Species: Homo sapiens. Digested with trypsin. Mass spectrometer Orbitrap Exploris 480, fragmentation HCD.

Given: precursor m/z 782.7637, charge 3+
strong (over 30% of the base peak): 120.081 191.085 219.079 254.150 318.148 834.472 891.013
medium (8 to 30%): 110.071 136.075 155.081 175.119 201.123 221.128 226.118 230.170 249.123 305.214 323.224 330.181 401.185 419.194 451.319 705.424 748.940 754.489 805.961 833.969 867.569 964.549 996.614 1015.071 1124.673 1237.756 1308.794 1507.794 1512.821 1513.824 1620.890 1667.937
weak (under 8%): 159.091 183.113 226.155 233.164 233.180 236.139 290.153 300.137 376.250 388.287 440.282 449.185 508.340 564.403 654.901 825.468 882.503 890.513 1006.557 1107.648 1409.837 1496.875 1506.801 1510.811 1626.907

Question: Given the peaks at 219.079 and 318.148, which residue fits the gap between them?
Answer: That is a gap of 99.069, so it matches valine (V) (residue mass 99.068).

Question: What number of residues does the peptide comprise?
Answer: Residue count: 18.

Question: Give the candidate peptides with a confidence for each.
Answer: M(ox)AVTFIGNSTAIQELFK(tmtpro)R, 99%

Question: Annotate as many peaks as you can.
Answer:
175.119 y1
754.489 y3
867.569 y4
996.614 y5
1124.673 y6
1237.756 y7
1308.794 y8
654.901 y8++
1409.837 y9
705.424 y9++
1496.875 y10
748.940 y10++
805.961 y11++
1667.937 y12
834.472 y12++
891.013 y13++
964.549 y14++
1015.071 y15++
219.079 b2
318.148 b3
419.194 b4
1107.648 y6-NH3
825.468 y12-H2O++
882.503 y13-NH3++
1006.557 y15-NH3++
155.081 b2-CH4SO
254.150 b3-CH4SO
300.137 b3-H2O
401.185 b4-H2O
191.085 a2
290.153 a3
183.113 int(VT-H2O)
201.123 int(VT)
221.128 int(TF-CO)
249.123 int(TF)
120.081 immonium F
305.214 whole tag

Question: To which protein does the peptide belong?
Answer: Tubulin beta chain (TUBB, P07437), residues 363 to 380.

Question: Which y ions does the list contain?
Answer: y1, y3, y4, y5, y6, y7, y8, y9, y10, y11, y12, y13, y14 and y15.